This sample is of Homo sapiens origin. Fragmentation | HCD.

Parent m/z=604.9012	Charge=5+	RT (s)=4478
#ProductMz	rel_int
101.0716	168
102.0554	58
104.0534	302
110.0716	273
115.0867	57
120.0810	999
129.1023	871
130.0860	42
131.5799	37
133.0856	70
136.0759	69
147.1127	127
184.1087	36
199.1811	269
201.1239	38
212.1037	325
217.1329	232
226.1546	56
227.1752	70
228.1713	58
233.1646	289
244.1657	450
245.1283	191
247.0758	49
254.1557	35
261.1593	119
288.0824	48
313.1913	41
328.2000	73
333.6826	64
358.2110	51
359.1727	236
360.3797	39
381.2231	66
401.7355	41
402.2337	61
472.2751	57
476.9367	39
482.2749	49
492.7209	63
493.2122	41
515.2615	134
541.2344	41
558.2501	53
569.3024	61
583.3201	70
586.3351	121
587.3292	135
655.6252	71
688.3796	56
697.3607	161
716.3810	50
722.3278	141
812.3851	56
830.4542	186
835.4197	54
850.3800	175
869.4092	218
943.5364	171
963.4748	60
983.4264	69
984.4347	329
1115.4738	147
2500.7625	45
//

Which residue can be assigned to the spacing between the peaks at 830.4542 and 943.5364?
Spacing 113.0822 -> leucine or isoleucine (L/I), residue mass 113.0841.

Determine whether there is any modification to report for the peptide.
None to report.

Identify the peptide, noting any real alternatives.
VKPNFPFLLFMRASEQMDGDNTTHPK, 99%

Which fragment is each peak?
147.1127: y(1), 244.1657: y(2), 381.2231: y(3), 482.2749: y(4), 583.3201: y(5), 697.3607: y(6), 812.3851: y(7), 869.4092: y(8), 984.4347: y(9), 492.7209: y(9) 2+, 1115.4738: y(10), 558.2501: y(10) 2+, 655.6252: y(17) 3+, 228.1713: b(2), 586.3351: b(5), 830.4542: b(7), 943.5364: b(8), 472.2751: b(8) 2+, 129.1023: y(1)-H2O, 130.0860: y(1)-NH3, 226.1546: y(2)-H2O, 569.3024: b(5)-NH3, 333.6826: b(6)-NH3 2+, 184.1087: PN-CO internal, 199.1811: LL-CO internal, 212.1037: PN internal, 217.1329: FP-CO internal, 227.1752: LL internal, 233.1646: FL-CO internal, 245.1283: FP internal, 247.0758: MD internal, 261.1593: FL internal, 288.0824: DGD internal, 358.2110: PFL internal, 359.1727: PNF internal, 101.0716: immonium Q, 102.0554: immonium E, 104.0534: immonium M, 110.0716: immonium H, 120.0810: immonium F

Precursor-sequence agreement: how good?
Referenced to the computed m/z of 604.9010, the error is +0.4 ppm.

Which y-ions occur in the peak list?
y1, y2, y3, y4, y5, y6, y7, y8, y9, y10 and y17.